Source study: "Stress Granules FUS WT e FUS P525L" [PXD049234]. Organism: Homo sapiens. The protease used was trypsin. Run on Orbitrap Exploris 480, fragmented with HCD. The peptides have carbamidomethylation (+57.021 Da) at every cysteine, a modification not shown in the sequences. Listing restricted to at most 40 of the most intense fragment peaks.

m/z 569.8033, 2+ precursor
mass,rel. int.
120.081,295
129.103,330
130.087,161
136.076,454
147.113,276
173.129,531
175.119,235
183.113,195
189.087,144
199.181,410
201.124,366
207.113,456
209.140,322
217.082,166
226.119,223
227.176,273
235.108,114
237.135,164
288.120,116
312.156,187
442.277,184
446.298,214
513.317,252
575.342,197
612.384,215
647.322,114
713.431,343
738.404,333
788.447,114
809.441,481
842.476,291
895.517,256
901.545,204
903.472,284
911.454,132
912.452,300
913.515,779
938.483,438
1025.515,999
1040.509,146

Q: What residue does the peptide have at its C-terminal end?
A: That is lysine (K).

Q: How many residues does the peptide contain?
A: The peptide is 10 residues long.

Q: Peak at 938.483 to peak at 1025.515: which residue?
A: Delta = 87.032; match: serine (S) (residue mass 87.032).

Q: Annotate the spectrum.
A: {"147.113": "y1", "446.298": "y4", "575.342": "y5", "738.404": "y6", "809.441": "y7", "938.483": "y8", "1025.515": "y9", "201.124": "b2", "129.103": "y1-H2O", "130.087": "y1-NH3", "183.113": "b2-H2O", "312.156": "b3-H2O", "173.129": "a2", "189.087": "internal-SE-CO", "207.113": "internal-AY-CO", "217.082": "internal-SE", "235.108": "internal-AY", "288.120": "internal-SEA", "136.076": "imm(Y)"}

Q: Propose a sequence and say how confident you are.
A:
1. ISEAYESLVK, probability 0.99

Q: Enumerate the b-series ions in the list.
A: b2.

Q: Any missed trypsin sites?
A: No, none.